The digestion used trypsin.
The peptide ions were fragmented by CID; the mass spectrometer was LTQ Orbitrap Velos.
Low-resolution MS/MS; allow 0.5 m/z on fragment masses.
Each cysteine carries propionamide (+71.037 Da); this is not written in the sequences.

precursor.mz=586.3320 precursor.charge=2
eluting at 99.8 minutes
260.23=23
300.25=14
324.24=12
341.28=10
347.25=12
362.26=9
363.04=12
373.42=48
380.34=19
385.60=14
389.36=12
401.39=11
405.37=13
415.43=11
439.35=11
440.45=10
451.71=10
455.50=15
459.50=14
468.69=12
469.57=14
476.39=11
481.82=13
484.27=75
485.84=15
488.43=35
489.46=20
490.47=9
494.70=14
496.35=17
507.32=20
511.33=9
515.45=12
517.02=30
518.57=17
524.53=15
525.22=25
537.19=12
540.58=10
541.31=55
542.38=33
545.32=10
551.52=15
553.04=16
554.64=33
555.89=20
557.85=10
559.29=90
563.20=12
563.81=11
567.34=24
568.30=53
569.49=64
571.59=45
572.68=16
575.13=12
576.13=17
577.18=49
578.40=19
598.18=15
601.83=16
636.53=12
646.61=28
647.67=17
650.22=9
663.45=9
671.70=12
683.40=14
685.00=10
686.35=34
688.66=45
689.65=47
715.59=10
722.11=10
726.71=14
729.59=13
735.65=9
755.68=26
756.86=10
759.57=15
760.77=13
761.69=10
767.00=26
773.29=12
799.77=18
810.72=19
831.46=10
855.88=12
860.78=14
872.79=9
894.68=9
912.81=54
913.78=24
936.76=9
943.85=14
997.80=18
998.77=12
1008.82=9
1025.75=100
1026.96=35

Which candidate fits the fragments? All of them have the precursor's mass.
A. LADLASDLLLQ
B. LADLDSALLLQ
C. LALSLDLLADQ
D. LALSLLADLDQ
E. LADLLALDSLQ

It's A: LADLASDLLLQ. Totals of matched b and y ions: 14 for A, 11 for B, 4 for C, 3 for D and 9 for E.

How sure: 99%
Assigned peaks:
* 260.23 = y2
* 300.25 = b3
* 373.42 = y3
* 484.27 = b5
* 571.59 = b6
* 572.68 = b6+i
* 577.18 = prec-H2O^2
* 686.35 = b7
* 688.66 = y6
* 759.57 = y7
* 872.79 = y8
* 894.68 = b9-H2O
* 912.81 = b9
* 913.78 = b9+i
* 1025.75 = b10